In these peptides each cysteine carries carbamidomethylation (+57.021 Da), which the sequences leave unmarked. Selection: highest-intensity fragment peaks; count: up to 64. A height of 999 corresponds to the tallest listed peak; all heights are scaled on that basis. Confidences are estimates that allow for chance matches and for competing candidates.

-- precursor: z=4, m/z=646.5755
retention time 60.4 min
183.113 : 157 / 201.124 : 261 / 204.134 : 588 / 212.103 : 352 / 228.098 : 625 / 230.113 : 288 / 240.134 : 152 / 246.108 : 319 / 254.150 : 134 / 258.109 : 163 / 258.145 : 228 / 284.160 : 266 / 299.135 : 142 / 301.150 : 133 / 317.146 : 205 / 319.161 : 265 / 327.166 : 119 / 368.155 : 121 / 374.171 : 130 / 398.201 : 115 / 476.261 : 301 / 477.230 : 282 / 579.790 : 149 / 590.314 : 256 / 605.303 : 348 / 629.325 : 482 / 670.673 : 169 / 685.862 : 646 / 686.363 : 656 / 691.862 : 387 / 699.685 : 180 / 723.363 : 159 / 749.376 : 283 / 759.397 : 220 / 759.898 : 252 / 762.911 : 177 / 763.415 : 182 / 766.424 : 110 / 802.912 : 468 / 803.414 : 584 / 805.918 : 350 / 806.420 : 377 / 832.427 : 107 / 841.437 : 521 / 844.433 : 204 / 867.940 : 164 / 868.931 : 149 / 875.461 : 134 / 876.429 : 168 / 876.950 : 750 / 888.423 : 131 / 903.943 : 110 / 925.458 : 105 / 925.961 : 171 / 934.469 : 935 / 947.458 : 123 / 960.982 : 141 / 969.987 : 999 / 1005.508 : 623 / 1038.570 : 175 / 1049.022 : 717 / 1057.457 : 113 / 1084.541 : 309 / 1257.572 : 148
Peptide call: GLSSAASAAN[Deamidated]AAIDHVRDWVLGTN[Deamidated]GK
Posterior probability: 99%
Precursor mass error: +0.2 ppm
Share of listed intensity explained: 62%
Backbone bonds with an ion: 16 of 25
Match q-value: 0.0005
From protein: Malate dehydrogenase (mdh, Q0K8F5)
Protein's organism: Cupriavidus necator
Observed mass: 2582.273 Da
Order not shown by the fragments: G1-S3, S4-A5, H15-D18, W19-V20, G22-T23, G25-K26
Assigned peaks: y18++ = 969.987, y17++ = 934.469, y16++ = 876.950, y20++ = 1049.022, internal SSA-H2O = 228.098, y19++ = 1005.508, y2 = 204.134, y15++ = 841.437, y12++ = 691.862, y14++ isotope = 806.420, y14++ = 805.918, internal SSA = 246.108, y21++ = 1084.541, y5-H2O++ = 230.113, y13++ = 749.376, y5 = 477.230, y3 = 319.161, internal LS = 201.124, y6 = 590.314, b3 = 258.145, internal SSAA = 317.146, y20+++ = 699.685, y17-NH3++ = 925.961, y19+++ = 670.673, internal AAN[Deamidated] = 258.109, y21+++ = 723.363, internal LS-H2O = 183.113, b3-H2O = 240.134, y18-H2O++ = 960.982, y8 = 875.461, y3-H2O = 301.150, b4-H2O = 327.166, b5-H2O = 398.201, y15-H2O++ = 832.427, y17-H2O++ = 925.458

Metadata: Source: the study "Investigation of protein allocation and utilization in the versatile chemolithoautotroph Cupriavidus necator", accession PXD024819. The sample analysed here came from Cupriavidus necator H16. Sample conditions: strain: H16 (DSM 428); genome: GCA_000009285.2; material: whole cells; setting: chemostat steady state; medium: minimal medium, ammonium limitation (fructose carbon source); dilution rate: 0.20 per hour. The protease used was trypsin. Fragment spectra were generated by HCD and measured on Q Exactive HF.